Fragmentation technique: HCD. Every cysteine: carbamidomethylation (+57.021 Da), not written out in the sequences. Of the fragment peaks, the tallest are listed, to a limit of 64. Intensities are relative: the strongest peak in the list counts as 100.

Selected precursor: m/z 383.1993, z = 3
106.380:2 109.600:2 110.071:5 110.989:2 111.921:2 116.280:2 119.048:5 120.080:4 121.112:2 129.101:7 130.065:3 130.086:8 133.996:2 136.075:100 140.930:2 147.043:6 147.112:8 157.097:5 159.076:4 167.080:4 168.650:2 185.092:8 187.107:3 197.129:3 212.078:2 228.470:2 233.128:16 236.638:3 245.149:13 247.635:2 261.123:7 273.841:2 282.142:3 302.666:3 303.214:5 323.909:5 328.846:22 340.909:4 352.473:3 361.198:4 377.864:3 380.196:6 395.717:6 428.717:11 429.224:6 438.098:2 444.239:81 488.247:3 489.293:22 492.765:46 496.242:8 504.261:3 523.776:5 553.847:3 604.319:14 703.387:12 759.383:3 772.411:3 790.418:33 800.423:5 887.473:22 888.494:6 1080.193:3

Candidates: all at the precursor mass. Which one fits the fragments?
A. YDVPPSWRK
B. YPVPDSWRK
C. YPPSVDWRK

Which one? C, YPPSVDWRK.

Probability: 99%
Fragment assignments:
129.10	y1-H2O
130.09	y1-NH3
136.08	imm. Y
147.11	y1
157.10	int PS-CO
167.08	int PS-H2O
185.09	int PS
187.11	int SV
233.13	a2
236.64	y3-NH3^2
245.15	y3^2
261.12	b2
282.14	int PPS
302.67	y4^2
303.21	y2
328.85	y8^3
395.72	y6^2
444.24	y7^2
489.29	y3
492.77	y8^2
496.24	int PPSVD
604.32	y4
703.39	y5
772.41	y6-H2O
790.42	y6
887.47	y7